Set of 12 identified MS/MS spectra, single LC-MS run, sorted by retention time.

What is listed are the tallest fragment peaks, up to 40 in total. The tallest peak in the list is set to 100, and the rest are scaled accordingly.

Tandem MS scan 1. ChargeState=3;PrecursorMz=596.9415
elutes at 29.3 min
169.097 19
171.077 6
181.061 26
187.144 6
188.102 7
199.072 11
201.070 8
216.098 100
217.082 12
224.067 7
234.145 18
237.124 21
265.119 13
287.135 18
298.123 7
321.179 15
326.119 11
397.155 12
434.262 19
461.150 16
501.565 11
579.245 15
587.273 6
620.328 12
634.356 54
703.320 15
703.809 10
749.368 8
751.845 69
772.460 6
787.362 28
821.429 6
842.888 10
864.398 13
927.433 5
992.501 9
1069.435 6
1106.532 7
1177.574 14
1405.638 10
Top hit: SQAPC[+125.0477]ANKDEADLSSK
Reliability: 90%
Protein's organism: Homo sapiens
Matched peaks: 216.098 b2 | 751.845 y13(2+) | 787.362 y14(2+) | 169.097 internal AP | 434.262 y4 | 287.135 b3 | 234.145 y2 | 703.320 y12(2+) | 321.179 y3 | 1177.574 y11 | 864.398 y8 | 620.328 y6 | 397.155 internal APC[+125.0477] | 326.119 internal PC[+125.0477] | 501.565 y13(3+) | 199.072 b2-NH3 | 842.888 y15-NH3(2+) | 1405.638 y12 | 992.501 y9 | 749.368 y7 | 1106.532 y10 | 298.123 internal PC[+125.0477]-CO | 188.102 a2

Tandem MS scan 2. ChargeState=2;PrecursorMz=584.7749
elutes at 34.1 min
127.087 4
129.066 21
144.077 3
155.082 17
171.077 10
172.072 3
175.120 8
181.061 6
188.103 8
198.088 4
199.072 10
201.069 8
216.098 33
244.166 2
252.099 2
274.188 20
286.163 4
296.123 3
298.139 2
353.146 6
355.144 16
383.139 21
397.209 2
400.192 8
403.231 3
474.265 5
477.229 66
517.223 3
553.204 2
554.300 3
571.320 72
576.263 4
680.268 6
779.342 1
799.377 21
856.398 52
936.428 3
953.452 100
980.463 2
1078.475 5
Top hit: TNPGC[+125.0477]PAEVR
Reliability: 90%
Protein's organism: Homo sapiens
Matched peaks: 953.452 y8 | 571.320 y5 | 477.229 y8(2+) | 856.398 y7 | 216.098 b2 | 799.377 y6 | 383.139 internal PGC[+125.0477] | 274.188 y2 | 155.082 internal PG | 199.072 b2-NH3 | 175.120 y1 | 188.103 a2 | 400.192 y6(2+) | 680.268 internal PGC[+125.0477]PAE | 353.146 b4-NH3 | 474.265 y4 | 286.163 y5(2+) | 576.263 parent-NH3(2+) | 198.088 b2-H2O | 127.087 internal PG-CO | 936.428 y8-NH3 | 296.123 b3-NH3 | 403.231 y3 | 298.139 internal PAE | 397.209 internal PAEV

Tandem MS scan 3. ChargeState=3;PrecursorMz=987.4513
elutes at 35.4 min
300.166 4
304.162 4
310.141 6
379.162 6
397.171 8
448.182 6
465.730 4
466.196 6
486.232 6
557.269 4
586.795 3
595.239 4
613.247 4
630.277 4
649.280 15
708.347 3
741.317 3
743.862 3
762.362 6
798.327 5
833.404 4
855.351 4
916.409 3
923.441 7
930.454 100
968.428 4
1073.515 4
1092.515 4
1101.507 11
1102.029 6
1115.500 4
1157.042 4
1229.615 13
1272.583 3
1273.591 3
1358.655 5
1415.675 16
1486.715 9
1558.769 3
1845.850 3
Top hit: EPTSSEQGGLEGSGSAAGEGK[GG]PALSEEER
Reliability: 90%
Monoisotopic mass: 2959.3279 Da; Share of listed intensity explained: 85%; Protein's organism: Homo sapiens; Residues the ladder does not order: E1-S4, S5-Q7, G8-E11, G12-A16, S25-E27, E28-R29
Matched peaks: 930.454 y8 | 1415.675 y12 | 649.280 y5 | 1229.615 y10 | 1101.507 y22(2+) | 1486.715 y13 | 397.171 b4-H2O | 923.441 y18(2+) | 762.362 y6 | 486.232 internal GEGK[GG] | 310.141 b3-H2O | 798.327 b8-H2O | 1358.655 y11 | 1157.042 y23-NH3(2+) | 833.404 y7 | 1115.500 b11 | 465.730 y8(2+) | 630.277 internal PTSSEQ | 613.247 b6-H2O | 304.162 y2 | 968.428 b10-H2O | 855.351 b9-H2O | 1092.515 y22-H2O(2+) | 300.166 internal GK[GG] | 1273.591 y25(2+) | 708.347 y12(2+) | 741.317 b7-H2O | 1845.850 y18 | 586.795 y9(2+) | 743.862 y13(2+)

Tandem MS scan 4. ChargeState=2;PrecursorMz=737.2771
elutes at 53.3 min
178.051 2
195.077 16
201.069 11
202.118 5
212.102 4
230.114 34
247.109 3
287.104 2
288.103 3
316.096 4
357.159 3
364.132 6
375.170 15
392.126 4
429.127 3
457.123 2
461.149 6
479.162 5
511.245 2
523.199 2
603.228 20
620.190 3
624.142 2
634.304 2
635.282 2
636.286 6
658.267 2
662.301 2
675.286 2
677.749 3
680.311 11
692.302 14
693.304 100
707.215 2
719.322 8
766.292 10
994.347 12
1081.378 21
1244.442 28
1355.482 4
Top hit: TQYSC[+125.0477]YC[+125.0477]C[+125.0477]K
Reliability: 90%
Protein's organism: Homo sapiens
Matched peaks: 230.114 b2 | 1244.442 y7 | 1081.378 y6 | 603.228 y3 | 375.170 y2 | 994.347 y5 | 766.292 y4 | 461.149 internal YSC[+125.0477]-H2O | 364.132 internal C[+125.0477]Y-CO | 479.162 internal YSC[+125.0477] | 202.118 a2 | 1355.482 y8-NH3 | 316.096 internal SC[+125.0477] | 212.102 b2-H2O | 392.126 internal C[+125.0477]Y | 677.749 y8-H2O(2+) | 429.127 internal C[+125.0477]C[+125.0477]-CO | 357.159 y2-H2O | 288.103 internal SC[+125.0477]-CO | 457.123 internal C[+125.0477]C[+125.0477] | 707.215 internal SC[+125.0477]YC[+125.0477]

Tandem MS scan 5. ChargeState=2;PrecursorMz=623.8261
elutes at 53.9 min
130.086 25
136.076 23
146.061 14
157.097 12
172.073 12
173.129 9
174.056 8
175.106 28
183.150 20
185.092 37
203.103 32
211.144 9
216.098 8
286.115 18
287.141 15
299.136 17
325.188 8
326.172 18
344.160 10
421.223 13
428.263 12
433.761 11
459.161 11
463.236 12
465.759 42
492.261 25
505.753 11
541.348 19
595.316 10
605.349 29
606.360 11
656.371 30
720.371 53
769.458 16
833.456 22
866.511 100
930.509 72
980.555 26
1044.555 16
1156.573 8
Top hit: TTNPLDLAVM[Oxidation]R
Reliability: 99%
Monoisotopic mass: 1245.6387 Da; Share of listed intensity explained: 76%; Protein's organism: Homo sapiens; Residues the ladder does not order: V9-R11
Matched peaks: 866.511 y8-CH4SO | 930.509 y8 | 720.371 y6 | 465.759 y8(2+) | 185.092 b2-H2O | 203.103 b2 | 656.371 y6-CH4SO | 605.349 y5 | 175.106 a2 | 980.555 y9-CH4SO | 492.261 y4 | 833.456 y7 | 183.150 internal PL-CO | 541.348 y5-CH4SO | 326.172 internal PLD | 299.136 b3-H2O | 769.458 y7-CH4SO | 1044.555 y9 | 421.223 y3 | 428.263 y4-CH4SO | 433.761 y8-CH4SO(2+) | 211.144 internal PL | 325.188 internal NPL | 216.098 internal TN

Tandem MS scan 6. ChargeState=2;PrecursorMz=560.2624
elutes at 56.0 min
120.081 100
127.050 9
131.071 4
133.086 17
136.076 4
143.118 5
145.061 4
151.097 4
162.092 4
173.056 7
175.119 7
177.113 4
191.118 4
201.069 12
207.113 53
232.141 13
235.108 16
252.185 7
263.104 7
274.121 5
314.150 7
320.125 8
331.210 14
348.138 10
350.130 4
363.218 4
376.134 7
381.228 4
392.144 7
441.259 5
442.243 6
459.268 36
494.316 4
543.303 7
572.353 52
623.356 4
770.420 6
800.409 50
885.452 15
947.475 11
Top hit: GDFC[+125.0477]IQVGR
Reliability: 90%
Matched peaks: 120.081 F immonium | 572.353 y5 | 800.409 y6 | 459.268 y4 | 235.108 internal DF-CO | 331.210 y3 | 232.141 y2 | 947.475 y7 | 348.138 internal FC[+125.0477]-CO | 320.125 b3 | 376.134 internal FC[+125.0477] | 175.119 y1 | 173.056 b2 | 263.104 internal DF | 442.243 y4-NH3 | 441.259 y4-H2O | 145.061 a2

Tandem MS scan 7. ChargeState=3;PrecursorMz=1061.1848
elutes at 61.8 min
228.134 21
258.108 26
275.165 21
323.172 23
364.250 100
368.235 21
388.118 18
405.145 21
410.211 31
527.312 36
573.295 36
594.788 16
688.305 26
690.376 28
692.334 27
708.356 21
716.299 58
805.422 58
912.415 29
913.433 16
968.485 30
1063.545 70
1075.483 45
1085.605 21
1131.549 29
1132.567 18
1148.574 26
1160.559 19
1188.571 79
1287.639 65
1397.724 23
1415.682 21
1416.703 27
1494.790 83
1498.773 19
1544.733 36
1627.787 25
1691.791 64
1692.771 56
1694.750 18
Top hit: VSGDYGHPVYIVQEM[Oxidation]PPQSPANIYYK[GG]V
Reliability: 90%
Monoisotopic mass: 3180.5226 Da; Share of listed intensity explained: 36%; Residues the ladder does not order: V1-H7, P8-V9, P16-V27
Matched peaks: 1188.571 b11 | 1287.639 b12 | 1691.791 b15 | 716.299 b7 | 1075.483 b10 | 1544.733 b14 | 912.415 b9 | 688.305 a7 | 323.172 internal PPQ | 1415.682 b13 | 405.145 internal QEM[Oxidation] | 708.356 b13(2+) | 594.788 b11(2+)

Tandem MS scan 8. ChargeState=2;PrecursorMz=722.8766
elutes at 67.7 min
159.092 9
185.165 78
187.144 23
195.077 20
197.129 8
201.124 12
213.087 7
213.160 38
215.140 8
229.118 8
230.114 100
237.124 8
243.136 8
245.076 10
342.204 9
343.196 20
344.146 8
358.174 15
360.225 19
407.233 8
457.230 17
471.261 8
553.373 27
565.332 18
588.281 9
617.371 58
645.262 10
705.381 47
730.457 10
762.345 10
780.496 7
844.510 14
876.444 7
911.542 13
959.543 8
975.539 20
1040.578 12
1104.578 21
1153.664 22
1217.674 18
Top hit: LVEDILSSC[+125.0477]K[+114.0429]V
Reliability: 90%
Protein's organism: Homo sapiens
Matched peaks: 185.165 a2 | 213.160 b2 | 343.196 y2-NH3 | 360.225 y2 | 457.230 b4 | 762.345 y5 | 588.281 y3 | 342.204 b3 | 344.146 internal VED

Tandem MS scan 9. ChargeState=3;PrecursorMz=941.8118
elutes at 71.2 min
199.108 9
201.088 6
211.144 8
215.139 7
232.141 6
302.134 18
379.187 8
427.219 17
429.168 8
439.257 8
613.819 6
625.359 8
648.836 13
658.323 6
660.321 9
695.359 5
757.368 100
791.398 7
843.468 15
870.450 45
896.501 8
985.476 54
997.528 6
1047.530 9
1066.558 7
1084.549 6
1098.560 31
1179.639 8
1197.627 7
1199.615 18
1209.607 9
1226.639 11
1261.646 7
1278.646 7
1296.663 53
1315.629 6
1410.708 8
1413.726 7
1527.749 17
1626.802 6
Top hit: TAEPLLDKESISENPTLDLPC[+125.0477]SIGR
Reliability: 90%
Protein's organism: Homo sapiens
Matched peaks: 757.368 y6 | 985.476 y8 | 1296.663 y11 | 870.450 y7 | 1098.560 y9 | 302.134 b3 | 1199.615 y10 | 1527.749 b14 | 427.219 y7-NH3(2+) | 648.836 y11(2+) | 199.108 internal PT | 660.321 y5 | 1410.708 y12 | 379.187 y6(2+) | 1179.639 b11-H2O | 439.257 internal PLLD | 625.359 b6 | 211.144 internal PL | 215.139 internal TL | 1278.646 y11-H2O | 1066.558 b10-H2O | 1197.627 b11 | 1413.726 b13 | 1261.646 y22(2+) | 1626.802 y14 | 232.141 y2 | 1084.549 b10 | 997.528 b9 | 201.088 internal AE

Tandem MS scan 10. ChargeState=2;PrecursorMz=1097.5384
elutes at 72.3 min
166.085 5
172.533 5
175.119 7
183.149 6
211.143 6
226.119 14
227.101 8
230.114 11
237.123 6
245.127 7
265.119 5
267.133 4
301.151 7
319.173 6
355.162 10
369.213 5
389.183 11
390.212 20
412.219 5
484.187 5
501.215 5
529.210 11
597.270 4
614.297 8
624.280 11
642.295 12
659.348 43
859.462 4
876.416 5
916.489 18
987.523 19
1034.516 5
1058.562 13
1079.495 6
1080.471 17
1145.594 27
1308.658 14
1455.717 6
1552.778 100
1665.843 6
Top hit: TGAAC[+125.0477]LPFYSAAGSIPSGVSGR
Reliability: 90%
Protein's organism: Homo sapiens
Matched peaks: 1552.778 y16 | 659.348 y7 | 1145.594 y13 | 987.523 y11 | 916.489 y10 | 1308.658 y14 | 1058.562 y12 | 642.295 b6 | 624.280 b6-H2O | 230.114 b3 | 529.210 b5 | 614.297 a6 | 175.119 y1 | 301.151 b4 | 245.127 internal PF | 1455.717 y15 | 319.173 y3 | 211.143 internal LP | 183.149 internal LP-CO | 501.215 a5 | 859.462 y9

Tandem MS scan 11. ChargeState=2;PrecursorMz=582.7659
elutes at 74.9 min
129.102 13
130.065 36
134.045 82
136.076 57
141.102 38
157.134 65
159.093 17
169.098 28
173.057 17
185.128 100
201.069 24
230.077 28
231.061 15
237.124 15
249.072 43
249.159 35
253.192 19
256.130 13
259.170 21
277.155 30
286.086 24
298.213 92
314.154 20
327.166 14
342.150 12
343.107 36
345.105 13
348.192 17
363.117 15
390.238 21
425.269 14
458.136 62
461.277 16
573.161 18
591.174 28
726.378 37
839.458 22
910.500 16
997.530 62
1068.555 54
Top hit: ALLYLC[+125.0477]GGDD
Reliability: 90%
Matched peaks: 185.128 b2 | 298.213 b3 | 134.045 y1 | 157.134 a2 | 458.136 internal C[+125.0477]GGD | 136.076 Y immonium | 249.072 y2 | 343.107 internal C[+125.0477]GG | 249.159 internal LY-CO | 277.155 internal LY | 591.174 y5 | 230.077 internal GGD | 286.086 internal C[+125.0477]G | 390.238 internal LLY | 314.154 internal LC[+125.0477]-CO | 573.161 y5-H2O | 173.057 internal GD | 461.277 b4 | 363.117 y4 | 231.061 y2-H2O | 345.105 y4-H2O | 342.150 internal LC[+125.0477]

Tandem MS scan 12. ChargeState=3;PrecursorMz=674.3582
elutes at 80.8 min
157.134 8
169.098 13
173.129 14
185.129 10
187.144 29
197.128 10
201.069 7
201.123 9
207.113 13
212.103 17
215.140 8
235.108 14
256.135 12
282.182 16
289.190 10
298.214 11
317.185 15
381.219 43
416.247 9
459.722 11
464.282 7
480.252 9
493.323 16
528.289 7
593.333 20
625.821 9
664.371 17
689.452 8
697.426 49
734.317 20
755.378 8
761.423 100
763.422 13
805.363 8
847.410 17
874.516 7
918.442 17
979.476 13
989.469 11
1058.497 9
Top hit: YAIC[+125.0477]SALAASALPALVM[+15.9949]SK
Reliability: 90%
Protein's organism: Homo sapiens
Matched peaks: 761.423 y7 | 697.426 y7-CH4SO | 381.219 y7(2+) | 593.333 y5 | 734.317 b6 | 847.410 b7 | 664.371 y6 | 918.442 b8 | 282.182 internal ALP | 317.185 y3-CH4SO | 235.108 b2 | 169.098 internal PA | 207.113 a2 | 989.469 b9 | 185.129 internal AI | 1058.497 b10-H2O | 480.252 y4 | 157.134 internal AI-CO | 874.516 y8 | 528.289 internal PALVM[+15.9949]

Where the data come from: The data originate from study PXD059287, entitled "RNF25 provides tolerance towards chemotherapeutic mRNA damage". The specimen is from Homo sapiens. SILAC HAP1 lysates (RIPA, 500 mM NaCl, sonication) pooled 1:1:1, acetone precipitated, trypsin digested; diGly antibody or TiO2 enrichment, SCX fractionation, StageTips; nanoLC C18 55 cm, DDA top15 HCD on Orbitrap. Sample conditions: strain: HAP1; material: cells; dose: 5 µM; time: 4 hours; extract: diGly (ubiquitin remnant) peptide enrichment. Digestion enzyme: trypsin. Spectra were acquired by HCD fragmentation; the instrument was Q Exactive Plus.